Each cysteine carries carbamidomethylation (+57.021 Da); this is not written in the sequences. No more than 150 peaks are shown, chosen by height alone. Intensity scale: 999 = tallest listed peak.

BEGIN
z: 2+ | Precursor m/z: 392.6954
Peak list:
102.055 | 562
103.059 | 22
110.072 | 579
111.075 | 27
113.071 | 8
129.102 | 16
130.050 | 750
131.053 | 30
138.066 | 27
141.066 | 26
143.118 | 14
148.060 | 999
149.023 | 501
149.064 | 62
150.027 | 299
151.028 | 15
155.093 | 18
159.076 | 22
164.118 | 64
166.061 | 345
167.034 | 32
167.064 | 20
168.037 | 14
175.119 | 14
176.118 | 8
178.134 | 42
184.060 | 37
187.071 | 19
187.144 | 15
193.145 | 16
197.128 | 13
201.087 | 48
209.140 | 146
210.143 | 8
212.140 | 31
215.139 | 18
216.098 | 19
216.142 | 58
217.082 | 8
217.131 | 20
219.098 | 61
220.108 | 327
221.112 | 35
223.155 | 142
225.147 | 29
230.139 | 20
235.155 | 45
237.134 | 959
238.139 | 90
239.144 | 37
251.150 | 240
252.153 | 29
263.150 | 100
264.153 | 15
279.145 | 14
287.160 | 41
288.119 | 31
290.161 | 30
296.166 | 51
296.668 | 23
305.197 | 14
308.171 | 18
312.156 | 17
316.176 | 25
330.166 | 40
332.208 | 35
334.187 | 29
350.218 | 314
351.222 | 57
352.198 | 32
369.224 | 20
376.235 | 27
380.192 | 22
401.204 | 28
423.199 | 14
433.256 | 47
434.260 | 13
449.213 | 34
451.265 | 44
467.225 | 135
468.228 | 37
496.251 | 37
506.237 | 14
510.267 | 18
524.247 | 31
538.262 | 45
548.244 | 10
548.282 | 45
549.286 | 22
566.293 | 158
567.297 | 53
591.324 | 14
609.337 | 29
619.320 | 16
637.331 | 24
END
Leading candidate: VHLTDAE (95%)
Mods: none | Calculated monoisotopic mass: 783.3763 Da | Backbone bonds with an ion: 5 of 6 | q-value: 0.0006 | Specificity: one end was not made by the enzyme
Annotated peaks: 102.055: Imm-E; 103.059: Imm-E isotope; 110.072: Imm-H; 111.075: Imm-H isotope; 130.050: y1-H2O; 131.053: y1-H2O isotope; 148.060: y1; 149.064: y1 isotope; 159.076: int DA-CO; 187.071: int DA; 187.144: int LT-CO; 197.128: int LT-H2O; 201.087: y2-H2O; 209.140: a2; 210.143: a2 isotope; 215.139: int LT; 217.082: int TD; 217.131: b4-H2O++; 219.098: y2; 223.155: int HL-CO; 237.134: b2; 238.139: b2 isotope; 239.144: b2 2nd isotope; 251.150: int HL; 252.153: int HL isotope; 288.119: int TDA; 312.156: int LTD-H2O; 330.166: int LTD; 332.208: b3-H2O; 334.187: int HLT-H2O; 350.218: b3; 351.222: b3 isotope; 352.198: int HLT; 401.204: int LTDA; 433.256: b4-H2O; 434.260: b4-H2O isotope; 451.265: b4; 467.225: int HLTD; 468.228: int HLTD isotope; 548.282: b5-H2O; 549.286: b5-H2O isotope; 566.293: b5; 567.297: b5 isotope; 609.337: a6; 619.320: b6-H2O; 637.331: b6

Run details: Species: Rattus norvegicus. Conditions of this sample: method: nanoLC-MS/MS, data-dependent acquisition, label-free. Proteolysis was carried out with trypsin.